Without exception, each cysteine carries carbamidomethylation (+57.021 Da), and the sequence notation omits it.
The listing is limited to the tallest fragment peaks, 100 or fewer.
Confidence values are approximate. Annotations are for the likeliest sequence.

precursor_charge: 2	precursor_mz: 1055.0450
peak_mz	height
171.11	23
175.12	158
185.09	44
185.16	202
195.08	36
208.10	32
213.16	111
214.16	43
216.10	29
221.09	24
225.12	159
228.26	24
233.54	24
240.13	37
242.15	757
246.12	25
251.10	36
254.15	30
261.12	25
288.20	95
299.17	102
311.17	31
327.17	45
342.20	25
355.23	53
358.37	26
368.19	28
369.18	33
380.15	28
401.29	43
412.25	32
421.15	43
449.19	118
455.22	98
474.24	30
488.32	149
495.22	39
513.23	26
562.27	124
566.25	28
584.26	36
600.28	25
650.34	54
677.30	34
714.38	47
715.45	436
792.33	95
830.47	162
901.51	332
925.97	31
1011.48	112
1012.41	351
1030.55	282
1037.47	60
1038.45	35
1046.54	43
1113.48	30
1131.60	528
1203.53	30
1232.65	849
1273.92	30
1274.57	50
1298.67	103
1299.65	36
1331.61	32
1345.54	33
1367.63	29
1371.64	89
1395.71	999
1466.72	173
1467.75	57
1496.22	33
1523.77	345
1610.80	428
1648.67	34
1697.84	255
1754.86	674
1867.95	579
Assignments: 175.12 y1 +R, 288.20 y2 +I, 401.29 y3 +I, 488.32 y4 +S, 715.45 y6 +NL, 830.47 y7 +D, 901.51 y8 +A, 1030.55 y9 +E, 1131.60 y10 +T, 1232.65 y11 +T, 1395.71 y12 +Y, 1523.77 y14 +GA, 1610.80 y15 +S, 1697.84 y16 +S, 1754.86 y17 +G, 1867.95 y18 +L, 242.15 b2 +IQ, 355.23 b3 +L, 412.25 b4 +G, 714.38 b8, 925.97 y18-NH3++, 225.12 b2-NH3, 214.16 a2, 1046.54 precursor-NH3++, 171.11 int(LG), 216.10 int(SGA), 299.17 int(QLG)
Possible peptides:
1. IQLGSSGAYTTEADNLSIIR [almost certain]
Calculated monoisotopic mass: 2108.0750 Da | Error: +0.2 ppm | Explained intensity: 72% | Source protein: Uncharacterized protein (NEMVEDRAFT_v1g239950, A7RQD5) | Protein positions: 306-325 | Taxon: Nematostella vectensis | Observed mass: 2108.075 Da | Residues the ladder does not order: I1-Q2, G7-A8, N15-L16

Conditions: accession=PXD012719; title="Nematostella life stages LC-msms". Species sampled: Nematostella vectensis. The enzyme used for digestion was trypsin. Analysis was carried out on Q Exactive. Where isotope peaks gave a fragment's charge, it was converted to its singly charged m/z.